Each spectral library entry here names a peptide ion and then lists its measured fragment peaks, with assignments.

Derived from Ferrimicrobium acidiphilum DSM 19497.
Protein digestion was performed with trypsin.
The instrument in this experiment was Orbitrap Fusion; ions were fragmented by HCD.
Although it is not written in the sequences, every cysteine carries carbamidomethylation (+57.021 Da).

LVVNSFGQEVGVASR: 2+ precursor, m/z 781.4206
'136.076','2'
'171.149','5' <internal-VV-CO>
'173.383','5'
'175.119','7' <y1>
'185.165','42' <a2>
'197.093','2'
'199.145','4' <internal-VV>
'202.082','5' <internal-NS>
'207.112','2'
'213.160','56' <b2>
'214.119','12' <internal-VN>
'262.152','10' <y2>
'283.141','6' <internal-VNS-H2O>
'285.158','2'
'301.151','10' <internal-VNS>
'312.228','10' <b3>
'315.129','2' <internal-GQE>
'315.169','2'
'316.164','2' <y3-NH3>
'330.183','2'
'331.141','3' <internal-NSF-H2O>
'333.189','27' <y3>
'349.149','2' <internal-NSF>
'381.250','3'
'396.226','4'
'403.199','4'
'414.232','3'
'416.194','2'
'426.272','5' <b4>
'432.257','5' <y4>
'468.282','2'
'489.279','41' <y5>
'496.277','2' <b5-NH3>
'513.302','5' <b5>
'528.318','2'
'530.272','2'
'534.236','2'
'543.297','3'
'544.290','2'
'549.229','2'
'556.310','11'
'560.288','2'
'568.786','2' <y11++>
'569.286','2' <y11++ isotope>
'588.347','26' <y6>
'615.362','2'
'616.811','2' <y12-H2O++>
'617.300','2' <y12-NH3++>
'623.802','2'
'626.313','3'
'642.361','2' <b6-H2O>
'643.357','2'
'660.372','2' <b6>
'666.341','3' <y13-H2O++>
'666.837','8' <y13-NH3++>
'675.342','3' <y13++>
'675.842','5'
'716.361','2' <y14-NH3++>
'717.390','30' <b7>
'728.301','2'
'744.354','2'
'762.350','2'
'764.891','2'
'772.914','2' <precursor-NH3++>
'773.414','3' <precursor-NH3++ isotope>
'828.426','4' <b8-NH3>
'844.386','2'
'845.447','21' <b8>
'885.447','6' <y9-NH3>
'902.469','100' <y9>
'934.476','4'
'947.479','4'
'957.482','2'
'974.494','3' <b9>
'1032.521','3' <y10-NH3>
'1047.551','2'
'1049.538','62' <y10>
'1059.531','2'
'1074.588','2'
'1118.552','4' <y11-H2O>
'1119.540','4' <y11-NH3>
'1130.587','3' <b11>
'1136.570','52' <y11>
'1148.601','6'
'1232.604','3' <y12-H2O>
'1233.590','16' <y12-NH3>
'1250.612','67' <y12>
'1261.589','4'
'1262.594','4'
'1279.647','10'
'1331.679','2' <y13-H2O>
'1332.661','11' <y13-NH3>
'1333.656','11' <y13-NH3 isotope>
'1334.643','3'
'1349.678','41' <y13>
'1350.682','45' <y13 isotope>
'1360.648','5'
'1361.643','6'
'1390.677','2'
'1460.729','2'
Est. probability: 0.99

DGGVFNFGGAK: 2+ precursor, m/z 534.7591
'116.369','3'
'120.081','6' <imm(F)>
'122.334','3'
'129.102','5' <y1-H2O>
'142.493','4'
'157.095','5'
'169.134','9'
'173.056','11' <b2>
'173.404','7'
'187.144','17'
'197.129','8'
'215.139','17'
'230.078','42' <b3>
'241.088','6'
'243.135','19'
'301.150','16' <a4>
'329.147','8' <b4>
'332.193','5' <y4>
'361.201','6'
'365.224','5'
'414.263','5'
'479.263','13' <y5>
'531.273','19'
'593.306','29' <y6>
'599.354','6'
'721.237','5'
'727.394','60'
'740.375','100' <y7>
'796.410','9'
'826.464','6'
'839.445','9' <y8>
'852.354','7'
'853.356','14'
'896.464','11' <y9>
'909.487','6'
Est. probability: 0.99